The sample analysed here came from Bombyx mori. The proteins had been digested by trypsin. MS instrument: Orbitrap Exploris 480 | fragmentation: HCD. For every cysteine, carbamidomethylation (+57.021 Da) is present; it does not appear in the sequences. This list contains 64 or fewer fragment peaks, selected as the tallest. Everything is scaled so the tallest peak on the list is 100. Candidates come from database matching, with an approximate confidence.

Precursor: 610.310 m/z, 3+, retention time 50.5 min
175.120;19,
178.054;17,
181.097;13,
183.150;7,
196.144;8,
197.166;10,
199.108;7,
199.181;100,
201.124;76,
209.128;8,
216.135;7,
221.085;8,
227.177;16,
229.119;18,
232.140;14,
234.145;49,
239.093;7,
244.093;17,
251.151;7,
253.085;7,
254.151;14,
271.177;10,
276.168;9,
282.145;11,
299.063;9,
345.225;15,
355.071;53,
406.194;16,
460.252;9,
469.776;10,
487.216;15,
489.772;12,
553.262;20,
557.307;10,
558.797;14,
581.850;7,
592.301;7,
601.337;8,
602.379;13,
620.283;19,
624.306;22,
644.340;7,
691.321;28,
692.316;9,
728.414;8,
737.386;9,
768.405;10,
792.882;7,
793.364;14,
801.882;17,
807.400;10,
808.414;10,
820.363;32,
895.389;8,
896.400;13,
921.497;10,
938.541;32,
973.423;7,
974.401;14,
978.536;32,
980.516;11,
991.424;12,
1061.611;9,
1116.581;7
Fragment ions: 199.181 (a2), 216.135 (y2-18), 227.177 (b2), 234.145 (y2), 406.194 (y4), 553.262 (y5), 558.797 (y10^2+), 624.306 (y6), 737.386 (y7), 792.882 (y14-18^2+), 793.364 (y14-17^2+), 801.882 (y14^2+), 1116.581 (y10)
Leading candidate: LIDQQN(+0.98)HNKIAFGDSK, moderate or LIDQQ(+0.98)NHNKIAFGDSK, very weak or LIDQ(+0.98)QNHNKIAFGDSK, very weak or LIDQQNHN(+0.98)KIAFGDSK, very weak
Neutral mass: 1827.908 Da